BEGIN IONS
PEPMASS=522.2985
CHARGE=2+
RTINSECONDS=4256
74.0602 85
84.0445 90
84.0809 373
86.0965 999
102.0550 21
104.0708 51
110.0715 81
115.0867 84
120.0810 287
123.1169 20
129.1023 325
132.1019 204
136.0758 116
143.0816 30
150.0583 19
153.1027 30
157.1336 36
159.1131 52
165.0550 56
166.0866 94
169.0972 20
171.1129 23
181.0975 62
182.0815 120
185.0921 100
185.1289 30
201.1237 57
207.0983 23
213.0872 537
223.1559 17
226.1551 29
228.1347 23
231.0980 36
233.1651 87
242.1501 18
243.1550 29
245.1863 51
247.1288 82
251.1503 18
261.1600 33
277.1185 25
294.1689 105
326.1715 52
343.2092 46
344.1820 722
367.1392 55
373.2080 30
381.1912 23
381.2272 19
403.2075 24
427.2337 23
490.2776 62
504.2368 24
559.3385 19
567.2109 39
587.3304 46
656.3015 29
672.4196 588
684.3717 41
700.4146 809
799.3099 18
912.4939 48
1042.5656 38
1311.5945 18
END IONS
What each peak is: immonium L/I 86.10 | immonium F 120.08 | y1 132.10 | a2 159.11 | b2-H2O 169.10 | internal PD-CO 185.09 | internal PD 213.09 | y2 247.13 | b5++ 294.17 | y3-H2O 326.17 | b3 343.21 | y3 344.18 | b4 490.28 | a5 559.34 | b5 587.33 | a6 672.42 | b6 700.41 | b8 912.49
Assignment: SVRFPIPDL
Posterior probability: 0.99
Not ruled out: none
Chemical formula: C49H78N12O13; Calculated mass: 1042.5811 Da; Share of listed intensity explained: 65%; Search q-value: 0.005; From protein: Autophagy-related protein 2 homolog B (ATG2B, Q96BY7); Taxon: Homo sapiens; Observed mass: 1042.582 Da; Order taken from the database: S1-R3

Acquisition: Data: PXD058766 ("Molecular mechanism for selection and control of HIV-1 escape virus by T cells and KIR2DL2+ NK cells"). The study's record names Homo sapiens and Human immunodeficiency virus 1. Conditions of this sample: strain: CD4.221-C*12:02; material: B lymphoblastoid cells; treatment: HIV-1 NL4-3 PolV472A infection; genotype: virus Pol V472A mutant; time: 3 days post infection; extract: HLA class I peptides (W6/32 immunoprecipitation); fraction: even fraction pool. Proteolytic digestion was not part of the sample preparation. Acquisition was done on Q Exactive HF.